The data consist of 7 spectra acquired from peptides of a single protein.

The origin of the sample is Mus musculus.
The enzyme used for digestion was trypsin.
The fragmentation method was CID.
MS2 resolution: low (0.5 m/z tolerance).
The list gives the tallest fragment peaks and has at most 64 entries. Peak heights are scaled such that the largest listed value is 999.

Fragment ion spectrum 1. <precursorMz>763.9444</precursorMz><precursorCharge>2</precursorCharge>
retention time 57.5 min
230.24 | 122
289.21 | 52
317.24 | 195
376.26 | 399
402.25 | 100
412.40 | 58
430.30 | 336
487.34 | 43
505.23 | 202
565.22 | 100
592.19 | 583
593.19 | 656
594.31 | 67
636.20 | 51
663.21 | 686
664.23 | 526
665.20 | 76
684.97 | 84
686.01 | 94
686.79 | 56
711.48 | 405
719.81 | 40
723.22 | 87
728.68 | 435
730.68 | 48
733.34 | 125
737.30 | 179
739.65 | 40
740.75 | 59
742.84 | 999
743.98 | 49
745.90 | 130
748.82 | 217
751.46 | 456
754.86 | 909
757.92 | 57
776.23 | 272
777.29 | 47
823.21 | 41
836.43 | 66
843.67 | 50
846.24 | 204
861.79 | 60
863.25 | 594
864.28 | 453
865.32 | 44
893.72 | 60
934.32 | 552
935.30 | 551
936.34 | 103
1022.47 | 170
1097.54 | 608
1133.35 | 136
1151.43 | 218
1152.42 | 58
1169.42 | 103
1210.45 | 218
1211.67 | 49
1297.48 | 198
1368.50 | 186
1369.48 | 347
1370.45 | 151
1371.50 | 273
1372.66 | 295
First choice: (+229.16)-SLYASLASEK(+229.16) (almost certain)
Explained peaks:
230.24 | 122 [none]
289.21 | 52 [a1]
317.24 | 195 [b1]
376.26 | 399 [y1]
402.25 | 100 [a2]
412.40 | 58 [none]
430.30 | 336 [b2]
487.34 | 43 [y2-H2O]
505.23 | 202 [y2]
565.22 | 100 [a3]
592.19 | 583 [y3]
593.19 | 656 [b3]
594.31 | 67 [b3 isotope]
636.20 | 51 [a4]
663.21 | 686 [y4]
664.23 | 526 [none]
665.20 | 76 [none]
684.97 | 84 [none]
686.01 | 94 [none]
686.79 | 56 [none]
711.48 | 405 [none]
719.81 | 40 [none]
723.22 | 87 [a5]
728.68 | 435 [none]
730.68 | 48 [none]
733.34 | 125 [b5-H2O]
737.30 | 179 [none]
739.65 | 40 [none]
740.75 | 59 [none]
742.84 | 999 [none]
743.98 | 49 [none]
745.90 | 130 [none]
748.82 | 217 [none]
751.46 | 456 [b5]
754.86 | 909 [p-H2O 2+]
757.92 | 57 [none]
776.23 | 272 [y5]
777.29 | 47 [y5 isotope]
823.21 | 41 [none]
836.43 | 66 [a6]
843.67 | 50 [none]
846.24 | 204 [b6-H2O or y6-NH3]
861.79 | 60 [none]
863.25 | 594 [y6]
864.28 | 453 [none]
865.32 | 44 [none]
893.72 | 60 [none]
934.32 | 552 [y7]
935.30 | 551 [none]
936.34 | 103 [none]
1022.47 | 170 [b8]
1097.54 | 608 [y8]
1133.35 | 136 [b9-H2O]
1151.43 | 218 [b9]
1152.42 | 58 [b9 isotope]
1169.42 | 103 [none]
1210.45 | 218 [y9]
1211.67 | 49 [none]
1297.48 | 198 [none]
1368.50 | 186 [none]
1369.48 | 347 [none]
1370.45 | 151 [none]
1371.50 | 273 [none]
1372.66 | 295 [none]

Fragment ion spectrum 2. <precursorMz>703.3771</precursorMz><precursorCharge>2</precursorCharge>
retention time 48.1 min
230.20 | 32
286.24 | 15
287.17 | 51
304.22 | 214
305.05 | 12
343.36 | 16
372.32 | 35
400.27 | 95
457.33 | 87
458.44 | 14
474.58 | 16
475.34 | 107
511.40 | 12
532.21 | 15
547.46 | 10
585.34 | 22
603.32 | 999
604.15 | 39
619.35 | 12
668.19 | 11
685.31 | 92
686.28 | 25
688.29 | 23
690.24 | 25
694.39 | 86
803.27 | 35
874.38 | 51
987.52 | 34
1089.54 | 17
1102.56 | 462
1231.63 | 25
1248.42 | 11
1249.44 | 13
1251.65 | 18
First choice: (+229.16)-SSQSALALDER (almost certain)
Explained peaks:
230.20 | 32 [none]
286.24 | 15 [none]
287.17 | 51 [y2-NH3]
304.22 | 214 [y2]
305.05 | 12 [none]
343.36 | 16 [none]
372.32 | 35 [none]
400.27 | 95 [none]
457.33 | 87 [none]
458.44 | 14 [none]
474.58 | 16 [none]
475.34 | 107 [none]
511.40 | 12 [none]
532.21 | 15 [none]
547.46 | 10 [none]
585.34 | 22 [y5-H2O]
603.32 | 999 [y5]
604.15 | 39 [y5 isotope]
619.35 | 12 [none]
668.19 | 11 [none]
685.31 | 92 [none]
686.28 | 25 [none]
688.29 | 23 [none]
690.24 | 25 [b5]
694.39 | 86 [p-H2O 2+]
803.27 | 35 [b6]
874.38 | 51 [none]
987.52 | 34 [b8]
1089.54 | 17 [none]
1102.56 | 462 [b9]
1231.63 | 25 [b10]
1248.42 | 11 [none]
1249.44 | 13 [none]
1251.65 | 18 [none]

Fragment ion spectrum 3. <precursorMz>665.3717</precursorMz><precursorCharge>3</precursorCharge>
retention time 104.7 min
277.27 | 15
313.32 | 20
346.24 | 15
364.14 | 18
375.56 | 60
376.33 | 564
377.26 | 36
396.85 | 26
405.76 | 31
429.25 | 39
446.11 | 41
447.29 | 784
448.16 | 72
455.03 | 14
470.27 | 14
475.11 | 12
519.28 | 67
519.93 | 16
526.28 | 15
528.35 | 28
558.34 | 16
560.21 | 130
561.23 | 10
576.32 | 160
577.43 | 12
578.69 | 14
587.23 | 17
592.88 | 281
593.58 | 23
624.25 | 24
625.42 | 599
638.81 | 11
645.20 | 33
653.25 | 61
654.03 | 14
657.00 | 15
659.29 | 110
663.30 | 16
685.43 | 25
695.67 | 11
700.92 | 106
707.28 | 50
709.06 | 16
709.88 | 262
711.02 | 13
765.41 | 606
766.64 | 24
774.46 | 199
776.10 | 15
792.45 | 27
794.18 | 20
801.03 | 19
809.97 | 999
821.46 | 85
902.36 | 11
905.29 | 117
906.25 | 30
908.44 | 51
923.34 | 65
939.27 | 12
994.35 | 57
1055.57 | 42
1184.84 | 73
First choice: (+229.16)-PQAVPVSFEFSEAK(+229.16) (almost certain)
Explained peaks:
277.27 | 15 [none]
313.32 | 20 [none]
346.24 | 15 [none]
364.14 | 18 [none]
375.56 | 60 [none]
376.33 | 564 [y1]
377.26 | 36 [y1 isotope]
396.85 | 26 [none]
405.76 | 31 [y5 2+]
429.25 | 39 [y2-H2O]
446.11 | 41 [none]
447.29 | 784 [y2]
448.16 | 72 [y2 isotope]
455.03 | 14 [none]
470.27 | 14 [none]
475.11 | 12 [none]
519.28 | 67 [b8-H2O 2+]
519.93 | 16 [none]
526.28 | 15 [none]
528.35 | 28 [b8 2+]
558.34 | 16 [none]
560.21 | 130 [none]
561.23 | 10 [none]
576.32 | 160 [y3]
577.43 | 12 [y3 isotope]
578.69 | 14 [none]
587.23 | 17 [none]
592.88 | 281 [b9 2+]
593.58 | 23 [none]
624.25 | 24 [none]
625.42 | 599 [b4]
638.81 | 11 [none]
645.20 | 33 [none]
653.25 | 61 [none]
654.03 | 14 [none]
657.00 | 15 [none]
659.29 | 110 [p-H2O 3+]
663.30 | 16 [none]
685.43 | 25 [y10 2+]
695.67 | 11 [none]
700.92 | 106 [b11-H2O 2+]
707.28 | 50 [none]
709.06 | 16 [none]
709.88 | 262 [b11 2+]
711.02 | 13 [none]
765.41 | 606 [b12-H2O 2+]
766.64 | 24 [none]
774.46 | 199 [b12 2+]
776.10 | 15 [none]
792.45 | 27 [y5-H2O]
794.18 | 20 [none]
801.03 | 19 [none]
809.97 | 999 [b13 2+]
821.46 | 85 [b6]
902.36 | 11 [none]
905.29 | 117 [none]
906.25 | 30 [none]
908.44 | 51 [b7]
923.34 | 65 [none]
939.27 | 12 [none]
994.35 | 57 [none]
1055.57 | 42 [b8]
1184.84 | 73 [none]

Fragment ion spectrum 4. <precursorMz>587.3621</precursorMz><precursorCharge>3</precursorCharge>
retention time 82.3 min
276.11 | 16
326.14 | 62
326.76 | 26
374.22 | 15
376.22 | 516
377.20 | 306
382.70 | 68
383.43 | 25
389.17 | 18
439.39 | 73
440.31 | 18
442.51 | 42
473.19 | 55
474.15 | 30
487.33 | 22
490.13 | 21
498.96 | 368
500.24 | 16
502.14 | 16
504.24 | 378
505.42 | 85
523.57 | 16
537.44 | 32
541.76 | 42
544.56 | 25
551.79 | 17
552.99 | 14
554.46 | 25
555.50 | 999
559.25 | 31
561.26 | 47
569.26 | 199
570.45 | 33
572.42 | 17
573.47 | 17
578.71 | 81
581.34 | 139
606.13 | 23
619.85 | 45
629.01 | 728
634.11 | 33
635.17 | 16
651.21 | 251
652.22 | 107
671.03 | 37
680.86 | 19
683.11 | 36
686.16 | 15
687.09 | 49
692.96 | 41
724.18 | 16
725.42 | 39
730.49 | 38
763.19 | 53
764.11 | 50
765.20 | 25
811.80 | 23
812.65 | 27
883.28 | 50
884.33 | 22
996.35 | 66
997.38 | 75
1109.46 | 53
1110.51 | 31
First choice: (+229.16)-NTIEPVILFQK(+229.16) (almost certain)
Explained peaks:
276.11 | 16 [none]
326.14 | 62 [none]
326.76 | 26 [none]
374.22 | 15 [none]
376.22 | 516 [y1]
377.20 | 306 [none]
382.70 | 68 [none]
383.43 | 25 [none]
389.17 | 18 [none]
439.39 | 73 [none]
440.31 | 18 [none]
442.51 | 42 [none]
473.19 | 55 [none]
474.15 | 30 [none]
487.33 | 22 [none]
490.13 | 21 [none]
498.96 | 368 [b7 2+]
500.24 | 16 [none]
502.14 | 16 [none]
504.24 | 378 [y2]
505.42 | 85 [y2 isotope]
523.57 | 16 [none]
537.44 | 32 [y7 2+]
541.76 | 42 [none]
544.56 | 25 [none]
551.79 | 17 [none]
552.99 | 14 [none]
554.46 | 25 [none]
555.50 | 999 [b8 2+]
559.25 | 31 [none]
561.26 | 47 [none]
569.26 | 199 [none]
570.45 | 33 [none]
572.42 | 17 [none]
573.47 | 17 [none]
578.71 | 81 [none]
581.34 | 139 [p-H2O 3+]
606.13 | 23 [none]
619.85 | 45 [none]
629.01 | 728 [b9 2+]
634.11 | 33 [none]
635.17 | 16 [none]
651.21 | 251 [y3]
652.22 | 107 [y3 isotope]
671.03 | 37 [none]
680.86 | 19 [none]
683.11 | 36 [none]
686.16 | 15 [none]
687.09 | 49 [b4]
692.96 | 41 [b10 2+]
724.18 | 16 [none]
725.42 | 39 [none]
730.49 | 38 [none]
763.19 | 53 [none]
764.11 | 50 [none]
765.20 | 25 [none]
811.80 | 23 [none]
812.65 | 27 [none]
883.28 | 50 [b6]
884.33 | 22 [b6 isotope]
996.35 | 66 [b7]
997.38 | 75 [none]
1109.46 | 53 [b8]
1110.51 | 31 [b8 isotope]

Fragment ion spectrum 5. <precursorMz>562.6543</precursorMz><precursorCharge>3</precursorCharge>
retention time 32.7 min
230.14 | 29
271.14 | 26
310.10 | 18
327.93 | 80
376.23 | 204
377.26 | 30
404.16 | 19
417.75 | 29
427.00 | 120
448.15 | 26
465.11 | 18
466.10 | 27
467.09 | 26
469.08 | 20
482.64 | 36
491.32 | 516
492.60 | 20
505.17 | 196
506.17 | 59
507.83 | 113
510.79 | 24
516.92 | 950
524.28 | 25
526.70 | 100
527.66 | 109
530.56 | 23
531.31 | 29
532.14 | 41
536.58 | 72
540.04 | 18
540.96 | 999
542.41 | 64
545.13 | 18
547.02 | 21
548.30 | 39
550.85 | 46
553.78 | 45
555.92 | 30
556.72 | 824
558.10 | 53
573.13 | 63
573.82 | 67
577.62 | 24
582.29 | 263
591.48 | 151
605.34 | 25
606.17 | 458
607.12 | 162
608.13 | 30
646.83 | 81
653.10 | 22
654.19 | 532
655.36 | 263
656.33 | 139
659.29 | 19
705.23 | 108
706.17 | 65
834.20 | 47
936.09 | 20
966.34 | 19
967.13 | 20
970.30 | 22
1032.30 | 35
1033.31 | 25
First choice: (+229.16)-SSHLPTEVTEK(+229.16) (almost certain)
Explained peaks:
230.14 | 29 [none]
271.14 | 26 [none]
310.10 | 18 [none]
327.93 | 80 [none]
376.23 | 204 [b5 2+ or y1]
377.26 | 30 [none]
404.16 | 19 [b2]
417.75 | 29 [none]
427.00 | 120 [b6 2+]
448.15 | 26 [none]
465.11 | 18 [none]
466.10 | 27 [none]
467.09 | 26 [none]
469.08 | 20 [none]
482.64 | 36 [none]
491.32 | 516 [b7 2+]
492.60 | 20 [none]
505.17 | 196 [y2]
506.17 | 59 [y2 isotope]
507.83 | 113 [y7-H2O 2+]
510.79 | 24 [none]
516.92 | 950 [y7 2+]
524.28 | 25 [none]
526.70 | 100 [none]
527.66 | 109 [none]
530.56 | 23 [none]
531.31 | 29 [none]
532.14 | 41 [none]
536.58 | 72 [none]
540.04 | 18 [none]
540.96 | 999 [b8 2+]
542.41 | 64 [none]
545.13 | 18 [none]
547.02 | 21 [none]
548.30 | 39 [none]
550.85 | 46 [none]
553.78 | 45 [none]
555.92 | 30 [none]
556.72 | 824 [p-H2O 3+]
558.10 | 53 [none]
573.13 | 63 [y8 2+]
573.82 | 67 [none]
577.62 | 24 [none]
582.29 | 263 [b9-H2O 2+]
591.48 | 151 [b9 2+]
605.34 | 25 [none]
606.17 | 458 [y3]
607.12 | 162 [y3 isotope]
608.13 | 30 [none]
646.83 | 81 [b10-H2O 2+]
653.10 | 22 [none]
654.19 | 532 [b4]
655.36 | 263 [b4 isotope]
656.33 | 139 [none]
659.29 | 19 [none]
705.23 | 108 [y4]
706.17 | 65 [none]
834.20 | 47 [none]
936.09 | 20 [none]
966.34 | 19 [none]
967.13 | 20 [none]
970.30 | 22 [none]
1032.30 | 35 [none]
1033.31 | 25 [none]

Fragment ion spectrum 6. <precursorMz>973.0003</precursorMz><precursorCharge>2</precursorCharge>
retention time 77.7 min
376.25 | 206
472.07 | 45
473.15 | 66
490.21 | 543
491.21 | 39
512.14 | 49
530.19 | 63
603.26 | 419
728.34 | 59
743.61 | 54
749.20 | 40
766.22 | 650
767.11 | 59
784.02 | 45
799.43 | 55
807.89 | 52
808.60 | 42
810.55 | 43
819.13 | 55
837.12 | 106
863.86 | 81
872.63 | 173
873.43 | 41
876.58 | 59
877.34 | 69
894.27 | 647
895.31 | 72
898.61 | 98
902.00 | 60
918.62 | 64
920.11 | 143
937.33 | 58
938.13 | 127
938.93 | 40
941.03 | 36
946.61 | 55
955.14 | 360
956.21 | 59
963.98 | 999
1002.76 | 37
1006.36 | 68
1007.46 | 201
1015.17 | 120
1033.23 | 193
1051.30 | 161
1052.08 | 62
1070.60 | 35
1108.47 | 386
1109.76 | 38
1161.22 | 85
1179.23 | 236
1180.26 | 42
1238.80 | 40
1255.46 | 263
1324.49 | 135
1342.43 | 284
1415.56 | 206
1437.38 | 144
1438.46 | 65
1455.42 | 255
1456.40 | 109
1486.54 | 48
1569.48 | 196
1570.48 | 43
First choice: SIEEAC(+57.02)FTLQYLNK(+229.16) (almost certain)
Explained peaks:
376.25 | 206 [y1]
472.07 | 45 [y2-H2O]
473.15 | 66 [y2-NH3]
490.21 | 543 [y2]
491.21 | 39 [y2 isotope]
512.14 | 49 [b5-H2O]
530.19 | 63 [b5]
603.26 | 419 [y3]
728.34 | 59 [none]
743.61 | 54 [y10 2+]
749.20 | 40 [y4-NH3]
766.22 | 650 [y4]
767.11 | 59 [y4 isotope]
784.02 | 45 [none]
799.43 | 55 [none]
807.89 | 52 [none]
808.60 | 42 [none]
810.55 | 43 [none]
819.13 | 55 [b7-H2O]
837.12 | 106 [b7]
863.86 | 81 [y12-H2O 2+]
872.63 | 173 [y12 2+]
873.43 | 41 [none]
876.58 | 59 [none]
877.34 | 69 [y5-NH3]
894.27 | 647 [y5]
895.31 | 72 [y5 isotope]
898.61 | 98 [none]
902.00 | 60 [none]
918.62 | 64 [none]
920.11 | 143 [b8-H2O]
937.33 | 58 [none]
938.13 | 127 [b8]
938.93 | 40 [b8 isotope]
941.03 | 36 [none]
946.61 | 55 [none]
955.14 | 360 [none]
956.21 | 59 [none]
963.98 | 999 [p-H2O 2+]
1002.76 | 37 [none]
1006.36 | 68 [none]
1007.46 | 201 [y6]
1015.17 | 120 [none]
1033.23 | 193 [b9-H2O]
1051.30 | 161 [b9]
1052.08 | 62 [none]
1070.60 | 35 [none]
1108.47 | 386 [y7]
1109.76 | 38 [none]
1161.22 | 85 [b10-H2O]
1179.23 | 236 [b10]
1180.26 | 42 [b10 isotope]
1238.80 | 40 [none]
1255.46 | 263 [y8]
1324.49 | 135 [b11-H2O]
1342.43 | 284 [b11]
1415.56 | 206 [y9]
1437.38 | 144 [b12-H2O]
1438.46 | 65 [none]
1455.42 | 255 [b12]
1456.40 | 109 [b12 isotope]
1486.54 | 48 [y10]
1569.48 | 196 [b13]
1570.48 | 43 [b13 isotope]

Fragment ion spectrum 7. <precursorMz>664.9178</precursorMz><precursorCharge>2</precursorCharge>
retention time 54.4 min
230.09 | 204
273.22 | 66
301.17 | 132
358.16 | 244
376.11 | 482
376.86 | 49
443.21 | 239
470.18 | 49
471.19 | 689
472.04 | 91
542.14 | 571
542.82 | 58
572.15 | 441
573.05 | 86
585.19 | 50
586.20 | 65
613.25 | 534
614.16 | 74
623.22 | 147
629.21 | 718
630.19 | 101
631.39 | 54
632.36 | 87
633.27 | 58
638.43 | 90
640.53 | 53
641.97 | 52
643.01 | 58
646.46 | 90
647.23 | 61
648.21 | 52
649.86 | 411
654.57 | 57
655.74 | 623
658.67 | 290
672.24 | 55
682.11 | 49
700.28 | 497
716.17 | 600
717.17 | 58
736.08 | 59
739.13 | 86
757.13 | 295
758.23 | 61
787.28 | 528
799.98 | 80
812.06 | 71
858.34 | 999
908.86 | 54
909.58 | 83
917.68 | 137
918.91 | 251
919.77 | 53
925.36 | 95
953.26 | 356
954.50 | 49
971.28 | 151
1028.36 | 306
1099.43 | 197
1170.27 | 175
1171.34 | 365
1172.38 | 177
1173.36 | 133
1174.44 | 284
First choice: (+229.16)-AGIAASGPVK(+229.16) (almost certain)
Explained peaks:
230.09 | 204 [none]
273.22 | 66 [none]
301.17 | 132 [b1]
358.16 | 244 [b2 or y1-H2O]
376.11 | 482 [y1]
376.86 | 49 [none]
443.21 | 239 [a3]
470.18 | 49 [none]
471.19 | 689 [b3]
472.04 | 91 [b3 isotope]
542.14 | 571 [b4]
542.82 | 58 [none]
572.15 | 441 [y3]
573.05 | 86 [y3 isotope]
585.19 | 50 [a5]
586.20 | 65 [none]
613.25 | 534 [b5]
614.16 | 74 [b5 isotope]
623.22 | 147 [none]
629.21 | 718 [y4]
630.19 | 101 [y4 isotope]
631.39 | 54 [none]
632.36 | 87 [none]
633.27 | 58 [none]
638.43 | 90 [none]
640.53 | 53 [none]
641.97 | 52 [none]
643.01 | 58 [none]
646.46 | 90 [none]
647.23 | 61 [none]
648.21 | 52 [none]
649.86 | 411 [none]
654.57 | 57 [none]
655.74 | 623 [p-H2O 2+]
658.67 | 290 [none]
672.24 | 55 [a6]
682.11 | 49 [b6-H2O]
700.28 | 497 [b6]
716.17 | 600 [y5]
717.17 | 58 [y5 isotope]
736.08 | 59 [none]
739.13 | 86 [b7-H2O]
757.13 | 295 [b7]
758.23 | 61 [b7 isotope]
787.28 | 528 [y6]
799.98 | 80 [none]
812.06 | 71 [none]
858.34 | 999 [y7]
908.86 | 54 [none]
909.58 | 83 [none]
917.68 | 137 [none]
918.91 | 251 [none]
919.77 | 53 [none]
925.36 | 95 [a9]
953.26 | 356 [b9]
954.50 | 49 [none]
971.28 | 151 [y8]
1028.36 | 306 [y9]
1099.43 | 197 [none]
1170.27 | 175 [none]
1171.34 | 365 [none]
1172.38 | 177 [none]
1173.36 | 133 [none]
1174.44 | 284 [none]

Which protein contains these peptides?
Microtubule-associated protein 1B (Map1b, P14873).